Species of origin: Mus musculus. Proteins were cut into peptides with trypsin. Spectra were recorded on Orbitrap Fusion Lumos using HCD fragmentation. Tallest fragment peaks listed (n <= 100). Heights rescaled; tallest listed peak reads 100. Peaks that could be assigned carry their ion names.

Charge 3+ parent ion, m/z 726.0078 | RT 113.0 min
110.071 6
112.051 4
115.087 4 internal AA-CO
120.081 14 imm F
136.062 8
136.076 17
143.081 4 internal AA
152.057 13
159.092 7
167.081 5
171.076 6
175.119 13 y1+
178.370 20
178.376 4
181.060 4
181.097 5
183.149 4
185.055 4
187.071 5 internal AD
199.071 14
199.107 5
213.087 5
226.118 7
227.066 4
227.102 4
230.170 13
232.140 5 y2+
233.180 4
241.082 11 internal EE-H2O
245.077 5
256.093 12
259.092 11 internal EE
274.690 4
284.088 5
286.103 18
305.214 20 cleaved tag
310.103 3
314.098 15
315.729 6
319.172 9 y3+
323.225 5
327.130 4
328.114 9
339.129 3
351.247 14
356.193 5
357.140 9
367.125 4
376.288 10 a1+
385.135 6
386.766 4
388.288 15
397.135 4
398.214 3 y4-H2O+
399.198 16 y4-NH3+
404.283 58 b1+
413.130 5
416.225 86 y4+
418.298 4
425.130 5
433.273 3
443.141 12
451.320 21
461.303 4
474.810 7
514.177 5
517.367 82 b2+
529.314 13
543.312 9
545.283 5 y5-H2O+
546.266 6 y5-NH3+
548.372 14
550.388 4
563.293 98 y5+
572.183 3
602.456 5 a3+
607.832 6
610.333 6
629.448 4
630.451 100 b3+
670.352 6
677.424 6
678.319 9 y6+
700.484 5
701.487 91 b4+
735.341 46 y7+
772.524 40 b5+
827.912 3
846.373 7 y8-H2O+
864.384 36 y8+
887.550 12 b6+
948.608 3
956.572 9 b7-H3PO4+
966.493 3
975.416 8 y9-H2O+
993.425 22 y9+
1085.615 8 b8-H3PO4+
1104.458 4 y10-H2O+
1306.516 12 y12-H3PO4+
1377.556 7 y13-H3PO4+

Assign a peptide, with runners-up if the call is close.
  [+304.2071]-VLLAADS[+79.9663]EEEGDFPSGR	confident, 99%